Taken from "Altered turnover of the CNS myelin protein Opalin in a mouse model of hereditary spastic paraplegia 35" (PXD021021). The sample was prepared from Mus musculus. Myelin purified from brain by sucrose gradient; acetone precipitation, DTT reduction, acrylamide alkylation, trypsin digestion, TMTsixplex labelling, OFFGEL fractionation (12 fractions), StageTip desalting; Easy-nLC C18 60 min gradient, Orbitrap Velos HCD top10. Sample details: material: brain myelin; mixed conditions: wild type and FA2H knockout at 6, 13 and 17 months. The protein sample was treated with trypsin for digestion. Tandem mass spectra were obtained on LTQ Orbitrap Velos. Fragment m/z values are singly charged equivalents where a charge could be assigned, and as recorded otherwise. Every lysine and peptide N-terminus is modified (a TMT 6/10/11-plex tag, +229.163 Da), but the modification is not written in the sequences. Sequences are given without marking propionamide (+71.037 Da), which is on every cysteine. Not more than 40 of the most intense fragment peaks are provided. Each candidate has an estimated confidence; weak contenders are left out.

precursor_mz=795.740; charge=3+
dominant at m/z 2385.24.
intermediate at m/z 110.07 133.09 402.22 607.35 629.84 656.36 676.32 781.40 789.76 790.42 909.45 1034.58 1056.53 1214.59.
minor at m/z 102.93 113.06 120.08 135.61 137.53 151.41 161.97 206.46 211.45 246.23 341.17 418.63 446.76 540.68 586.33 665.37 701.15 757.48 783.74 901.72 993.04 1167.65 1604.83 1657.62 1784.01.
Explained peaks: 607.35 = y(3), 781.40 = y(4), 909.45 = y(5), 1056.53 = y(6), 1214.59 = y(8), 676.32 = y(9)++, 402.22 = b(2), 1034.58 = b(8), 586.33 = b(9)++, 629.84 = b(10)++, 665.37 = b(11)++, 1604.83 = b(13), 656.36 = b(5)-NH3, 789.76 = precursor-H2O+++, 2385.24 = precursor, 110.07 = Imm-H, 120.08 = Imm-F
Top candidate: GN[Deamidated]GTLITFHSAFQCCGK (confidence 0.98)
Modifications: deamidation on N2
Elemental formula: C99[13C]8H167N25[15N]2O30S2
Bonds covered: 8 of 16
Protein match: Tetraspanin-2 (Tspan2, Q922J6)
Taxon: Mus musculus
Precursor neutral mass: 2384.198 Da